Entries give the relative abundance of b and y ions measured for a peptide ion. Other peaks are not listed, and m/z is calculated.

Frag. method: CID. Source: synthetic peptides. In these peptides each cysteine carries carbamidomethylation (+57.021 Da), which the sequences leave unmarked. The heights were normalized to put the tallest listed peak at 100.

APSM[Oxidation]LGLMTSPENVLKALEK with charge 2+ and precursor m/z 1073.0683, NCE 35
    [389.239 8] = y3
    [403.165 4] = b4
    [460.277 26] = y4
    [516.249 12] = b5
    [573.270 11] = b6
    [588.372 21] = y5
    [614.351 3] = y11²⁺
    [686.354 26] = b7
    [701.456 23] = y6
    [730.395 16] = y13²⁺
    [800.524 23] = y7
    [815.448 29] = y15²⁺
    [817.395 32] = b8
    [843.434 11] = b16²⁺
    [871.990 8] = y16²⁺
    [878.952 20] = b17²⁺
    [914.567 34] = y8
    [918.442 19] = b9
    [945.507 42] = y17²⁺
    [989.023 52] = y18²⁺
    [1000.016 54] = b19²⁺
    [1005.474 39] = b10
    [1037.550 43] = y19²⁺
    [1043.609 45] = y9
    [1102.527 5] = b11
    [1140.662 100] = y10
    [1227.694 81] = y11
    [1231.570 15] = b12
    [1328.742 92] = y12
    [1345.613 19] = b13
    [1444.681 52] = b14
    [1459.782 68] = y13
    [1557.765 17] = b15
    [1572.867 19] = y14
    [1629.888 42] = y15
    [1685.860 12] = b16
    [1742.972 9] = y16
    [1756.897 6] = b17
    [1869.981 17] = b18
    [1977.040 2] = y18
    [1999.024 7] = b19

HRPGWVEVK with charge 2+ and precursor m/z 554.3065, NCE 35
    [246.181 28] = y2
    [294.167 35] = b2
    [317.664 1] = b5²⁺
    [359.200 1] = y6²⁺
    [367.198 6] = b6²⁺
    [375.224 4] = y3
    [391.220 1] = b3
    [431.720 59] = b7²⁺
    [448.242 2] = b4
    [474.292 6] = y4
    [481.254 38] = b8²⁺
    [485.777 5] = y8²⁺
    [634.321 10] = b5
    [660.372 2] = y5
    [717.393 2] = y6
    [733.389 16] = b6
    [814.446 55] = y7
    [862.432 100] = b7
    [961.500 33] = b8
    [970.547 1] = y8

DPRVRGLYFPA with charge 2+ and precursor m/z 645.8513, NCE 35
    [187.108 1] = y2
    [213.087 1] = b2
    [334.176 1] = y3
    [341.193 1] = b6²⁺
    [369.188 1] = b3
    [412.227 1] = y7²⁺
    [461.761 1] = y8²⁺
    [468.257 1] = b4
    [479.267 1] = b8²⁺
    [539.811 1] = y9²⁺
    [552.801 1] = b9²⁺
    [588.338 100] = y10²⁺
    [601.327 1] = b10²⁺
    [610.324 1] = y5
    [624.358 1] = b5
    [667.345 1] = y6
    [681.379 1] = b6
    [794.463 1] = b7
    [823.446 1] = y7
    [922.515 1] = y8
    [957.526 1] = b8
    [1104.595 1] = b9
    [1175.668 1] = y10

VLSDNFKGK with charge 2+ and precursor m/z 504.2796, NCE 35
    [147.113 1] = y1
    [204.134 3] = y2
    [213.160 17] = b2
    [240.152 1] = y4²⁺
    [297.174 1] = y5²⁺
    [300.192 2] = b3
    [332.229 1] = y3
    [398.203 42] = y7²⁺
    [415.219 4] = b4
    [431.227 1] = b8²⁺
    [454.745 31] = y8²⁺
    [479.298 3] = y4
    [529.262 1] = b5
    [593.341 13] = y5
    [676.330 2] = b6
    [708.367 6] = y6
    [795.400 100] = y7
    [804.425 3] = b7
    [861.446 3] = b8
    [908.484 4] = y8

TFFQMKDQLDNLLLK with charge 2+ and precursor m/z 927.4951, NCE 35
    [260.197 2] = y2
    [373.281 14] = y3
    [396.192 10] = b3
    [414.763 3] = y7²⁺
    [486.365 9] = y4
    [513.739 4] = b8²⁺
    [524.250 17] = b4
    [536.306 4] = y9²⁺
    [570.281 5] = b9²⁺
    [600.353 56] = y10²⁺
    [600.408 56] = y5
    [627.795 6] = b10²⁺
    [655.291 27] = b5
    [665.874 15] = y11²⁺
    [684.816 19] = b11²⁺
    [715.435 39] = y6
    [729.903 17] = y12²⁺
    [741.358 44] = b12²⁺
    [783.386 49] = b6
    [797.900 29] = b13²⁺
    [803.437 79] = y13²⁺
    [828.519 29] = y7
    [854.442 20] = b14²⁺
    [876.971 29] = y14²⁺
    [898.413 56] = b7
    [956.578 32] = y8
    [1026.471 16] = b8
    [1071.604 100] = y9
    [1139.555 23] = b9
    [1199.699 72] = y10
    [1254.582 66] = b10
    [1330.740 42] = y11
    [1368.625 9] = b11
    [1458.798 10] = y12
    [1481.709 13] = b12
    [1594.793 19] = b13
    [1605.867 3] = y13
    [1707.877 16] = b14

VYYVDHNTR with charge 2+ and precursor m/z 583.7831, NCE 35
    [175.119 1] = y1
    [263.139 22] = b2
    [264.138 3] = y4²⁺
    [276.167 2] = y2
    [321.651 3] = y5²⁺
    [371.186 4] = y6²⁺
    [390.210 8] = y3
    [426.202 24] = b3
    [452.717 100] = y7²⁺
    [496.727 1] = b8²⁺
    [525.271 6] = b4
    [527.268 33] = y4
    [534.249 47] = y8²⁺
    [640.298 4] = b5
    [642.295 54] = y5
    [741.364 46] = y6
    [777.357 4] = b6
    [891.400 3] = b7
    [904.427 57] = y7
    [992.447 2] = b8
    [1067.490 2] = y8

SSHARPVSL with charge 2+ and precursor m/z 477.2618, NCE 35
    [175.071 1] = b2
    [192.087 1] = b4²⁺
    [219.134 4] = y2
    [270.138 1] = b5²⁺
    [286.182 1] = y5²⁺
    [312.130 6] = b3
    [318.202 1] = y3
    [318.664 1] = b6²⁺
    [368.198 8] = b7²⁺
    [383.167 4] = b4
    [390.230 100] = y7²⁺
    [411.714 16] = b8²⁺
    [415.255 7] = y4
    [433.746 6] = y8²⁺
    [539.268 9] = b5
    [571.356 9] = y5
    [636.321 1] = b6
    [642.393 23] = y6
    [735.390 6] = b7
    [779.452 3] = y7
    [822.422 1] = b8
    [866.484 1] = y8

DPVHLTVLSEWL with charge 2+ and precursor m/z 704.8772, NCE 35
    [213.087 1] = b2
    [312.155 1] = b3
    [318.181 22] = y2
    [332.177 1] = b6²⁺
    [438.253 1] = b8²⁺
    [447.224 3] = y3
    [449.214 1] = b4
    [481.769 1] = b9²⁺
    [534.256 13] = y4
    [546.290 7] = b10²⁺
    [549.303 1] = y9²⁺
    [562.298 4] = b5
    [598.837 1] = y10²⁺
    [639.330 100] = b11²⁺
    [647.340 21] = y5
    [647.364 21] = y11²⁺
    [663.346 9] = b6
    [746.408 5] = y6
    [762.414 16] = b7
    [847.456 4] = y7
    [875.499 53] = b8
    [960.540 2] = y8
    [962.531 20] = b9
    [1091.573 54] = b10
    [1097.599 2] = y9
    [1196.667 1] = y10
    [1277.652 3] = b11
    [1293.720 1] = y11

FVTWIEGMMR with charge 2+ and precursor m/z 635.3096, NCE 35
    [247.144 17] = b2
    [306.159 10] = y2
    [312.136 1] = y5²⁺
    [348.192 14] = b3
    [368.678 1] = y6²⁺
    [437.200 6] = y3
    [461.717 2] = y7²⁺
    [494.221 41] = y4
    [512.241 42] = y8²⁺
    [534.271 13] = b4
    [561.775 2] = y9²⁺
    [623.264 61] = y5
    [647.355 11] = b5
    [736.348 60] = y6
    [776.398 21] = b6
    [833.419 4] = b7
    [922.427 36] = y7
    [964.460 9] = b8
    [1023.475 100] = y8
    [1095.500 5] = b9
    [1122.543 2] = y9

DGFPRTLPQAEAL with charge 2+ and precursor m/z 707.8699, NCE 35
    [203.139 1] = y2
    [320.124 1] = b3
    [332.182 1] = y3
    [394.208 1] = b7²⁺
    [403.219 1] = y4
    [417.177 1] = b4
    [499.785 1] = y9²⁺
    [506.764 2] = b9²⁺
    [531.277 1] = y5
    [542.283 7] = b10²⁺
    [548.311 6] = y10²⁺
    [573.278 2] = b5
    [606.804 45] = b11²⁺
    [628.330 26] = y6
    [642.323 100] = b12²⁺
    [650.356 9] = y12²⁺
    [674.326 2] = b6
    [741.414 1] = y7
    [787.410 29] = b7
    [842.462 1] = y8
    [884.462 1] = b8
    [998.563 1] = y9
    [1012.521 6] = b9
    [1083.558 6] = b10
    [1095.616 2] = y10
    [1212.601 4] = b11
    [1242.684 1] = y11
    [1283.638 1] = b12
    [1299.706 1] = y12

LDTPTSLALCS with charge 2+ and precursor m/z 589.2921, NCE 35
    [229.118 3] = b2
    [266.081 21] = y2
    [330.166 13] = b3
    [379.165 55] = y3
    [427.219 2] = b4
    [450.202 100] = y4
    [528.266 32] = b5
    [563.286 27] = y5
    [615.298 12] = b6
    [650.318 17] = y6
    [728.383 100] = b7
    [751.365 50] = y7
    [799.420 75] = b8
    [848.418 21] = y8
    [912.504 38] = b9
    [949.466 4] = y9
    [1064.493 3] = y10
    [1072.534 7] = b10